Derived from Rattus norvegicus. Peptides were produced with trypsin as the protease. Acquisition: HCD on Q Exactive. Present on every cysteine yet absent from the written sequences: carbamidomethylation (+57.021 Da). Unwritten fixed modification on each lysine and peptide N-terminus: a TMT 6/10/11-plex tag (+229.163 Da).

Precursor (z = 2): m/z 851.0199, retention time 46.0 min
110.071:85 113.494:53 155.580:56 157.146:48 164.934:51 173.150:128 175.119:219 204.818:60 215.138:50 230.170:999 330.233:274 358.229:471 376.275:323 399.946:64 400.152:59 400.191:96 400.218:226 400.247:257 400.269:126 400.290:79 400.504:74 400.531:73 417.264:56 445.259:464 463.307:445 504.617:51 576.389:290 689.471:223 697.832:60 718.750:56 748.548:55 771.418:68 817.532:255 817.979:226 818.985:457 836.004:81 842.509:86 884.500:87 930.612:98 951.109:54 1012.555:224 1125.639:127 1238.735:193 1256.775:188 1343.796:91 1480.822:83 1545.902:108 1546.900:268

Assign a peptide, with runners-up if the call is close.
QSPQTLQLISK
ID confidence: almost certain

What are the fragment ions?
- y1, 376.275
- y2, 463.307
- y3, 576.389
- y4, 689.471
- y5, 817.532
- y6, 930.612
- y9, 1256.775
- y10, 1343.796
- b1, 358.229
- b2, 445.259
- b5, 771.418
- b6, 884.500
- b7, 1012.555
- b8, 1125.639
- b9, 1238.735
- y5-H2O++, 400.269
- a1, 330.233
- a2, 417.264
- prec-NH3++, 842.509
- internal TL, 215.138
- intact tag, 230.170